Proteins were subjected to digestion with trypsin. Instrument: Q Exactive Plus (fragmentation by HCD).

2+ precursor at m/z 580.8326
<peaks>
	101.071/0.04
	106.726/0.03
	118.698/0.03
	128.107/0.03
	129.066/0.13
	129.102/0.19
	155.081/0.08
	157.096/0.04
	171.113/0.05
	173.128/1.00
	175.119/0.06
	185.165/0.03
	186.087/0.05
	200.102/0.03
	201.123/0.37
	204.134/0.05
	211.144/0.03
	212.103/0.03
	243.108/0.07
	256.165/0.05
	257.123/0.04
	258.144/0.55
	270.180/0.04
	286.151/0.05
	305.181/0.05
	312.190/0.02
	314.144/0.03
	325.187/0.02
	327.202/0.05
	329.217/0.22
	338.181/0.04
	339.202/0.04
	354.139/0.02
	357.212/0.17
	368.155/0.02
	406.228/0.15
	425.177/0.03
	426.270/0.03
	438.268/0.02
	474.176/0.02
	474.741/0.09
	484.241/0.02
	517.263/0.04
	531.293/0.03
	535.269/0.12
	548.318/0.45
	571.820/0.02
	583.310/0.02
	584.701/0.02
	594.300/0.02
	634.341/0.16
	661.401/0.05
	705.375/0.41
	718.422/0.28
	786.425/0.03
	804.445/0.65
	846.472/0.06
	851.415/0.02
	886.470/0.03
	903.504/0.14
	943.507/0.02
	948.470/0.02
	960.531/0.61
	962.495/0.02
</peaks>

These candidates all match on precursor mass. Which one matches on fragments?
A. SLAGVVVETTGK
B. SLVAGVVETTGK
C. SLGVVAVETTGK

Choose C, SLGVVAVETTGK. How many b and y ions match? 7 for A, 7 for B and 12 for C.

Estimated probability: 99%
Explained peaks: y2 at 204.134; y3 at 305.181; y4 at 406.228; y5 at 535.269; y6 at 634.341; y7 at 705.375; y8 at 804.445; y9 at 903.504; y10 at 960.531; b2 at 201.123; b3 at 258.144; b4 at 357.212; y1-H2O at 129.102; y5-H2O at 517.263; y8-H2O at 786.425; y10-NH3 at 943.507; b4-H2O at 339.202; b5-H2O at 438.268; a2 at 173.128; a4 at 329.217; precursor-H2O^2+ at 571.820; GV internal at 157.096; LG internal at 171.113; GVV internal at 256.165; LGV internal at 270.180; GVVA internal at 327.202
Likely also present: AGAGGQGLPLYR [z=2] - b2 at 129.066; y1 at 175.119; b3 at 200.102; b4 at 257.123; b5 at 314.144; y2 at 338.181; y4 at 548.318; y5 at 661.401; y6 at 718.422